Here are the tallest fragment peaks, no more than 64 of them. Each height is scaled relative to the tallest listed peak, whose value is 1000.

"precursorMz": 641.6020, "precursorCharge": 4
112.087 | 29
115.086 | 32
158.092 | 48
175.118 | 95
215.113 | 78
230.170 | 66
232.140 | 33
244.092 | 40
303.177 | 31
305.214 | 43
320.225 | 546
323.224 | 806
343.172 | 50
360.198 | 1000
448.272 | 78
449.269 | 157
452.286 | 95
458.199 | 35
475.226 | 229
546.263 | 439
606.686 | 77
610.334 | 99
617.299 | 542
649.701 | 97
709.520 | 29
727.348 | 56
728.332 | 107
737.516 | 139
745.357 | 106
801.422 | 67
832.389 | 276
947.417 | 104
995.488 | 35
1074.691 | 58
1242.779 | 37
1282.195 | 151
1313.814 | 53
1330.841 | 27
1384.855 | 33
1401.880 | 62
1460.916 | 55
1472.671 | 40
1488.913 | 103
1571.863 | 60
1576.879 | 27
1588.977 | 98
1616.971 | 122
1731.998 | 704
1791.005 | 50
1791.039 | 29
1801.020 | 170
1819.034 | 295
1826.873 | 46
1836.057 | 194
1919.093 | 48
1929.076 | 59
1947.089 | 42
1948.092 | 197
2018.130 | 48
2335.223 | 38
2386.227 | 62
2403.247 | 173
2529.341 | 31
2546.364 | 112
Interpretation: [TMTpro]-K[TMTpro]PTRPAAASQDSQAADGAGR
Confidence: almost certain, 99%
PTMs: a TMTpro tag on the N-terminus and a TMTpro tag on K1
Chemical formula: C94[13C]14H181N31[15N]4O36
Theoretical neutral mass: 2562.3760 Da
Error: +1.1 ppm
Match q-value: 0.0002
Protein: KN motif and ankyrin repeat domain-containing protein 2 (Kank2, Q8BX02)
Location: 452-471
Species: Mus musculus
Precursor neutral mass: 2562.379 Da
Matched peaks:
112.087 | 29 = R-NH3 immonium
115.086 | 32 = unassigned
158.092 | 48 = y1-NH3
175.118 | 95 = y1
215.113 | 78 = y2-NH3
230.170 | 66 = unassigned
232.140 | 33 = y2
244.092 | 40 = int(QD)
303.177 | 31 = y3
305.214 | 43 = cleaved tag
320.225 | 546 = unassigned
323.224 | 806 = unassigned
343.172 | 50 = y4-NH3
360.198 | 1000 = y4
448.272 | 78 = unassigned
449.269 | 157 = unassigned
452.286 | 95 = unassigned
458.199 | 35 = y5-NH3
475.226 | 229 = y5
546.263 | 439 = y6
606.686 | 77 = unassigned
610.334 | 99 = unassigned
617.299 | 542 = y7
649.701 | 97 = b13+++
709.520 | 29 = a1
727.348 | 56 = y8-H2O
728.332 | 107 = y8-NH3
737.516 | 139 = b1
745.357 | 106 = y8
801.422 | 67 = unassigned
832.389 | 276 = y9
947.417 | 104 = y10
995.488 | 35 = unassigned
1074.691 | 58 = b4-NH3
1242.779 | 37 = b6-NH3
1282.195 | 151 = p++
1313.814 | 53 = b7-NH3
1330.841 | 27 = b7
1384.855 | 33 = b8-NH3
1401.880 | 62 = b8
1460.916 | 55 = a9
1472.671 | 40 = y16
1488.913 | 103 = b9
1571.863 | 60 = unassigned
1576.879 | 27 = unassigned
1588.977 | 98 = a10
1616.971 | 122 = b10
1731.998 | 704 = b11
1791.005 | 50 = unassigned
1791.039 | 29 = a12
1801.020 | 170 = b12-H2O
1819.034 | 295 = b12
1826.873 | 46 = y19
1836.057 | 194 = unassigned
1919.093 | 48 = a13
1929.076 | 59 = b13-H2O
1947.089 | 42 = b13
1948.092 | 197 = unassigned
2018.130 | 48 = b14
2335.223 | 38 = unassigned
2386.227 | 62 = unassigned
2403.247 | 173 = unassigned
2529.341 | 31 = unassigned
2546.364 | 112 = unassigned

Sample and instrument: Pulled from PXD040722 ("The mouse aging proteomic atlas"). Sample species: Mus musculus. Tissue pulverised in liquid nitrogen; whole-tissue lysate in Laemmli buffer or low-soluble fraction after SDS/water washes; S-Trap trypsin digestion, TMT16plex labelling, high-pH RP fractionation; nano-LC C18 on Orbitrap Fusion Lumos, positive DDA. Recorded for this sample: strain: C57BL/6J; genotype: wild type; mixed in run: ages 6, 15, 24 and 30 months. Protease used: trypsin. For these measurements the instrument was Orbitrap Fusion Lumos.